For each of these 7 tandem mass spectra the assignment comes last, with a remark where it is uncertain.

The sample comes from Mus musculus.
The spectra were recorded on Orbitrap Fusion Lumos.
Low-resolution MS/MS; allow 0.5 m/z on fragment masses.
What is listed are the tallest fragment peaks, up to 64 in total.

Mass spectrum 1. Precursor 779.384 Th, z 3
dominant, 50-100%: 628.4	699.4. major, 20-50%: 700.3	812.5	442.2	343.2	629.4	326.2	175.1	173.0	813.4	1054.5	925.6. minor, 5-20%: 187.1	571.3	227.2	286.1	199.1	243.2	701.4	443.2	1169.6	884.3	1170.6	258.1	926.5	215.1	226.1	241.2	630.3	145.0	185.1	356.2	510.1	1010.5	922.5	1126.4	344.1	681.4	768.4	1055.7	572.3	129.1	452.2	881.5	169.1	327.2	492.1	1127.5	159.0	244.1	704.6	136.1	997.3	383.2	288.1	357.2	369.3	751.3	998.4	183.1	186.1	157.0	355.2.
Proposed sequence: not identified

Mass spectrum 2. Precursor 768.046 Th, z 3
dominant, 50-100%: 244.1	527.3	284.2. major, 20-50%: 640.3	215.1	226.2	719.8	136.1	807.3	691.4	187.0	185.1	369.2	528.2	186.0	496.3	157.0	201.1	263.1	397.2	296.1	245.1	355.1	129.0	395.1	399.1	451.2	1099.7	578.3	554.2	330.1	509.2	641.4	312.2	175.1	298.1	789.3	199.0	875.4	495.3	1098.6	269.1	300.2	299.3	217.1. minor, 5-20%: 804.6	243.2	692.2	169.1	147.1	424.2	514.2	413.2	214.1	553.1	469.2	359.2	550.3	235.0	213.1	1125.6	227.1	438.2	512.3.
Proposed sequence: unknown

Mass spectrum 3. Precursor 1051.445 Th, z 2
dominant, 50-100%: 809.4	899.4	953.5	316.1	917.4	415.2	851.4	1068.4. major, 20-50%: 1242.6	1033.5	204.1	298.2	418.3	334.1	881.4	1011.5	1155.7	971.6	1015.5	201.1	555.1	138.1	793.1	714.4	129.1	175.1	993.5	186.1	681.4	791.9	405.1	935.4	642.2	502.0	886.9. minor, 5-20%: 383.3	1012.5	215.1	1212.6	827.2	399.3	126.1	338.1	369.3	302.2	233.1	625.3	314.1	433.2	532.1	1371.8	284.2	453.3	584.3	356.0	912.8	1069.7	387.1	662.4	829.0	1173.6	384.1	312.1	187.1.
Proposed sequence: MTTVLSESSGPSNASHS[Phospho]SSR (about even); alternatively MTTVLSESSGPSNASHSSS[Phospho]R (less likely); alternatively MTTVLSESSGPSNAS[Phospho]HSSSR (less likely); alternatively MTTVLSESSGPSNASHSS[Phospho]SR (less likely)
Peak assignments for the first candidate: y1 175.1; b2-18 215.1; b2 233.1; b3-18 316.1; b3 334.1; a4 405.1; b4-18 415.2; y4-98 418.3; b4 433.2; y5-98 or y10^2+ 555.1; y6-98 642.2; y18^2+ 935.4; b10 993.5; y10-98 1011.5; y11-98 1068.4; y12-98 1155.7; y13-98 1242.6

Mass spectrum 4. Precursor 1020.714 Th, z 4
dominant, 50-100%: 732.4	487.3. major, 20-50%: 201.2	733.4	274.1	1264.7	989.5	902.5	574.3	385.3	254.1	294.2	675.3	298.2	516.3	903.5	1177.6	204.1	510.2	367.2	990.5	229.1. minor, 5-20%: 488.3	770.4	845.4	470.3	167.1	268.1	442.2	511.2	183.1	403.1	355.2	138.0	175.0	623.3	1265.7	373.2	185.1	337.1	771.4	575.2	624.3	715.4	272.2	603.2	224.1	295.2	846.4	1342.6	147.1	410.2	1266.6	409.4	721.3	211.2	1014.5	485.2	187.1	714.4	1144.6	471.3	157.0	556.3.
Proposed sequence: no reliable match

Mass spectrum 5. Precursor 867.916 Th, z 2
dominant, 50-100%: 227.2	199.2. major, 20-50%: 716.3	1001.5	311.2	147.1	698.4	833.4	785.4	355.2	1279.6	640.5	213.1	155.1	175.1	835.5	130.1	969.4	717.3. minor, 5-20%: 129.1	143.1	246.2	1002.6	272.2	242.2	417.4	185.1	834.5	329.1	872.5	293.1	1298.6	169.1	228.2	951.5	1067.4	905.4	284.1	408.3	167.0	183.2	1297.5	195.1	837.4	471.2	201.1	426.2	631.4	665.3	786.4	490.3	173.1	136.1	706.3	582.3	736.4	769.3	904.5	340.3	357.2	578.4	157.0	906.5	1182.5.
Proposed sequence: LLLPGSSPSS[Phospho]PEDEVK (highly likely); alternatively LLLPGSSPS[Phospho]SPEDEVK (less likely)
Calculated mass: 1733.8125 Da; Cleavages seen: 8 of 15; Residues whose order the peaks leave open: G5-S7, P8-S10, P11-E12, D13-E14
Peak assignments for the first candidate: y1-18 129.1; y1-17 130.1; y1 147.1; a2 199.2; b2 227.2; y2 246.2; b3 340.3; y3-18 357.2; y4 490.3; y13^2+ 698.4; y6 716.3; y6 isotope 717.3; y7-98 785.4; y7-98 isotope 786.4; y8-98 872.5; y9-98 969.4; b10-18 1001.5; b10-18 isotope 1002.6; y9 1067.4; y13-98 1297.5; y12 1298.6

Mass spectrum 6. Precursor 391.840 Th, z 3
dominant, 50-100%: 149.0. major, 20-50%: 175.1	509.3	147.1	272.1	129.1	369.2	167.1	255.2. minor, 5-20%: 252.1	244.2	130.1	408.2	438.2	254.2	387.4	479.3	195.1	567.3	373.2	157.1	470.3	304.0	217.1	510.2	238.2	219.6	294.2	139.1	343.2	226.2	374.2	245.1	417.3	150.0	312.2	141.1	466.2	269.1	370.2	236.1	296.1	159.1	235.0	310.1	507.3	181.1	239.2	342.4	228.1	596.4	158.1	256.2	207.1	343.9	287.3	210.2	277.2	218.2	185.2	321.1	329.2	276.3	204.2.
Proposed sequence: TSNHS[Phospho]PPTPR (more likely than not); alternatively TS[Phospho]NHSPPTPR (less likely); alternatively T[Phospho]SNHSPPTPR (less likely)
Peak assignments for the first candidate: y1-18 157.1; y1 175.1; y2-18 254.2; b5-98^2+ or y2-17 255.2; y2 272.1; y3 373.2; y4 470.3; y5 567.3

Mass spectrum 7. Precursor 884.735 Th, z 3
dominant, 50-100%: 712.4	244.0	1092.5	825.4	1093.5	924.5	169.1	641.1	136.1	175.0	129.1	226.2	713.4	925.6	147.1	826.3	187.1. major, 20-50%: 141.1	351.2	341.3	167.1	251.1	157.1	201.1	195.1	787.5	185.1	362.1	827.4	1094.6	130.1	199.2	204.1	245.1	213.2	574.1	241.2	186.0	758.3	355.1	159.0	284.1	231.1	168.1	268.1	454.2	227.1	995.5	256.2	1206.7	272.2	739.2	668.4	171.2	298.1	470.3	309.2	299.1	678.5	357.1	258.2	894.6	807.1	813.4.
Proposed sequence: LGPPSS[Phospho]PSAADKEENPAVLAESCFR (more likely than not); alternatively LGPPSSPS[Phospho]AADKEENPAVLAESCFR (less likely); alternatively LGPPS[Phospho]SPSAADKEENPAVLAESCFR (less likely)
Peak assignments for the first candidate: y1-18 157.1; b2 171.2; y1 175.0; b3 268.1; y6^2+ 357.1; y5 641.1; y12^2+ 668.4; y6 712.4; y6 isotope 713.4; y7 825.4; y7 isotope 826.3; y8 924.5; y9 995.5; y10 1092.5; y11 1206.7